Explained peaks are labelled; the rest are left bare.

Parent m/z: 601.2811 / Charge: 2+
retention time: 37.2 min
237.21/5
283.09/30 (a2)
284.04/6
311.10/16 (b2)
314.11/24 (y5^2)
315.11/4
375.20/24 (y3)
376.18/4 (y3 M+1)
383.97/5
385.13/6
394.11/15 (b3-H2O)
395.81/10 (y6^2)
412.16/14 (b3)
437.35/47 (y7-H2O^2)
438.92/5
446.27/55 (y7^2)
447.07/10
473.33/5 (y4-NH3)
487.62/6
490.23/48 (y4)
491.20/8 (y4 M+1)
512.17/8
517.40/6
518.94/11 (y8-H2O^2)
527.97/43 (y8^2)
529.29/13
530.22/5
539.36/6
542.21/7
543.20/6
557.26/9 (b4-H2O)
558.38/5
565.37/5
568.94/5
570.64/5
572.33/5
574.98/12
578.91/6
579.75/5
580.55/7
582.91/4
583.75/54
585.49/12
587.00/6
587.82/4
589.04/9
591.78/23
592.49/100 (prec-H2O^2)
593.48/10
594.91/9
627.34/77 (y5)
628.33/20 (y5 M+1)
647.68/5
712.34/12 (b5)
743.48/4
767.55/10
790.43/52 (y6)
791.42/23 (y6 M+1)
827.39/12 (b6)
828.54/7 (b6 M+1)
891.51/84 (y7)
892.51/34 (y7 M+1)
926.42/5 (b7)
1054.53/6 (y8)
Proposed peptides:
1. FYTYHDVTR (prob. 0.99)
Modified residues: none
Formula: C56H76N14O16
Theoretical neutral mass: 1200.5564 Da
Error: -7.3 ppm
Share of listed intensity explained: 72%
Cleavages seen: 7 of 8
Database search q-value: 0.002
Source protein: RecQ-like DNA helicase BLM (BLM, P54132)
Location: 992-1000
Residues whose order the peaks leave open: T8-R9

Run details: Organism: Homo sapiens. The proteins were cleaved with trypsin. Spectra were acquired by CID fragmentation; the instrument was LTQ Orbitrap Velos. MS2 resolution: low (0.5 m/z tolerance).